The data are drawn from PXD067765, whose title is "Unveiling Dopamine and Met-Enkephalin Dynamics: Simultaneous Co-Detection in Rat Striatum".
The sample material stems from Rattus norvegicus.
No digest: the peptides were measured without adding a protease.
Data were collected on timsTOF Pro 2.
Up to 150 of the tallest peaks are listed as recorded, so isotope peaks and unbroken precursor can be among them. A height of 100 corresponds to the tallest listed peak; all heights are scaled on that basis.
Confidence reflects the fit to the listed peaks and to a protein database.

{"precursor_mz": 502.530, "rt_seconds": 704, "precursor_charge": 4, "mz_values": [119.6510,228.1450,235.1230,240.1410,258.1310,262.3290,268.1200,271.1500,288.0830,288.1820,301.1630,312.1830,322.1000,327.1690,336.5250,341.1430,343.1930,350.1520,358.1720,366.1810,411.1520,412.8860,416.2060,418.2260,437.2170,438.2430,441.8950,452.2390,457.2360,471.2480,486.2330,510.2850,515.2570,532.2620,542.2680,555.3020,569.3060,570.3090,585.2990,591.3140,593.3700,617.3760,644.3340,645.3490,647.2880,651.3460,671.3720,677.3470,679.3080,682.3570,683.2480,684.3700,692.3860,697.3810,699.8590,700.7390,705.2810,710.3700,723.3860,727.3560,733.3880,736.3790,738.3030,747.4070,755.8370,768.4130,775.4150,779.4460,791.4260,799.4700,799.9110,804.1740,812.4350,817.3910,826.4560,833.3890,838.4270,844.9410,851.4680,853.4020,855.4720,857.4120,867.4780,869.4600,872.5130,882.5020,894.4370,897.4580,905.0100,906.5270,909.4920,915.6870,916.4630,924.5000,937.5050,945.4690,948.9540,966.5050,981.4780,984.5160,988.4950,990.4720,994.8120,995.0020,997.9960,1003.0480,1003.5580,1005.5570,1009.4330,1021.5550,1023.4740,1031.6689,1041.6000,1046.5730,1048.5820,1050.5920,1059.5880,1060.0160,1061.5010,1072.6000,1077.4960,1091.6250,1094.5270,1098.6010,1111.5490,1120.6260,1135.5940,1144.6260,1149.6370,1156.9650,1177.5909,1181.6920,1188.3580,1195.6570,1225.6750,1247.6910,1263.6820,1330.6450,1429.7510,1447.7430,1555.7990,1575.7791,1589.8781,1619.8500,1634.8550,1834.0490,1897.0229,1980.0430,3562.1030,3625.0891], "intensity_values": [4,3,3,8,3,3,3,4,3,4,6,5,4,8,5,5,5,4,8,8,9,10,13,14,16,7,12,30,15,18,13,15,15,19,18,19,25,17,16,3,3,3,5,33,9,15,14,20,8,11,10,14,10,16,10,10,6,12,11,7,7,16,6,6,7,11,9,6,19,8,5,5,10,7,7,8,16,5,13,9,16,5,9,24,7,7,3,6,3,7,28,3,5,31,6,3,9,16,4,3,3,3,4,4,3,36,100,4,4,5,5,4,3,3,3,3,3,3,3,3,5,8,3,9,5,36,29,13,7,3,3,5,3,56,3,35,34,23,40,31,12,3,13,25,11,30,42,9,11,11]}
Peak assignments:
ion	m/z
y4	418.23
y5 +N	532.26
y6 +I	645.35
y8 +KV	872.51
y10 +PE	1098.60
y11 +P	1195.66
y14^2+ +EEK	791.43
y15^2+ +K	855.47
y16^2+ +V	905.01
b5	555.30
b7 +EK	812.44
b8 +P	909.49
b10 +PE	1135.59
b11 +K	1263.68
b14 +VIN	1589.88
y5-NH3^2+	258.13
y9-NH3	984.52
int KDV	343.19
int NKD	358.17
int EKPP	452.24
int NKDV	457.24
int INKD	471.25
Best candidate: PTVKEEKPPEKVINKDVG, 99%
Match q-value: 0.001
Observed mass: 2006.091 Da